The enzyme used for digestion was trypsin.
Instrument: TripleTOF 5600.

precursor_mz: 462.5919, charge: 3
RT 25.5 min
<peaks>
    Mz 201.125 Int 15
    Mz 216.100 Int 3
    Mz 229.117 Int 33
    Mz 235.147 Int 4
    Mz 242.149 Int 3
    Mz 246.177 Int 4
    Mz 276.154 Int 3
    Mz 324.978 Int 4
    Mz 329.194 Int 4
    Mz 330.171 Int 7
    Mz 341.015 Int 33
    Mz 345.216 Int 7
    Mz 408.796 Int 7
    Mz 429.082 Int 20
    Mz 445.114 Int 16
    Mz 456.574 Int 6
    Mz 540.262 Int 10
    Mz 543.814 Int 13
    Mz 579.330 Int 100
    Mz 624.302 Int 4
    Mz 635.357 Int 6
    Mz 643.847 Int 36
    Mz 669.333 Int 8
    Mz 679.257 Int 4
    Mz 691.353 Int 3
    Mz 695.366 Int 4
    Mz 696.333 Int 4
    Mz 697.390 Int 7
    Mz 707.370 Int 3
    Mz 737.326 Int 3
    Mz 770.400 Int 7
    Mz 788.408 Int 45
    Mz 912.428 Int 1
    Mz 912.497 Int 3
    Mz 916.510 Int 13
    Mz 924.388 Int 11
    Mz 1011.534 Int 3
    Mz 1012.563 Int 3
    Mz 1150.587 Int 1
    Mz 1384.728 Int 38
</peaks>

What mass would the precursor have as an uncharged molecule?
M = (m/z − 1.00728) × 3 = 1384.754 Da.

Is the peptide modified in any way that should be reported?
No, nothing to report.

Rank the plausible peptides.
VEAGLKPETSQVK
How sure: 99%
Not ruled out: none

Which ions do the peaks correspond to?
201.125 (a2) | 229.117 (b2) | 242.149 (internal-AGL) | 246.177 (y2) | 543.814 (y10^2+) | 579.330 (y11^2+) | 643.847 (y12^2+) | 691.353 (y6) | 770.400 (y7-H2O) | 788.408 (y7) | 916.510 (y8) | 1012.563 (y9-NH3)

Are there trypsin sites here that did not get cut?
Zero.

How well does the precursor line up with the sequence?
Against the calculated m/z of 462.5927, the error is -1.7 ppm.

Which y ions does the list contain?
y2, y6, y7, y8, y10, y11 and y12.

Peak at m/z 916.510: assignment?
The annotation at m/z 916.510 is y8, which stands for the last 8 residues (KPETSQVK), charge 1+.